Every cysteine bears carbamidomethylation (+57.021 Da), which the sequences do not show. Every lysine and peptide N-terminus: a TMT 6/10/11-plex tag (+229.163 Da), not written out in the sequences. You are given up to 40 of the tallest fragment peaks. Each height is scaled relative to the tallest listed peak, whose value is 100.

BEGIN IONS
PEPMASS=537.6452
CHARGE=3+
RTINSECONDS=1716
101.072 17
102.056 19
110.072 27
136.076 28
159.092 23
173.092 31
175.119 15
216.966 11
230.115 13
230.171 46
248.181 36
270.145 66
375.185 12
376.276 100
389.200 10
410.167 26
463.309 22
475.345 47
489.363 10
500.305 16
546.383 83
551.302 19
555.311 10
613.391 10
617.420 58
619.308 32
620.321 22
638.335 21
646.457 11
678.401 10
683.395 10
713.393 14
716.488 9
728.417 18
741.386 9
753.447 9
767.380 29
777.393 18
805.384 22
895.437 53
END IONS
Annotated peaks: 376.28 [y1+]; 546.38 [y3+]; 617.42 [y4+]; 895.44 [b6+]; 475.35 [y2+]; 230.17 [cleaved tag]; 767.38 [b5+]; 136.08 [Y immonium]; 620.32 [b4-H2O+]; 638.34 [b4+]; 551.30 [b3+]; 102.06 [E immonium]; 101.07 [Q immonium]; 716.49 [y5+]
Candidate: GYTSEQVAAVK [0.99]
Calculated monoisotopic mass: 1609.9081 Da | Share of listed intensity explained: 53% | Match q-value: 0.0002 | Protein's organism: Rattus norvegicus

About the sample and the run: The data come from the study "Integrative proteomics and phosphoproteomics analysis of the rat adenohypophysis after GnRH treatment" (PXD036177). The sample was prepared from Rattus norvegicus. Sample details: material: adenohypophysis; multiplexed conditions: negative control and GnRH (gonadorelin) treated. The proteins had been digested by trypsin. Peptides were fragmented with HCD and the spectra were recorded on Q Exactive HF.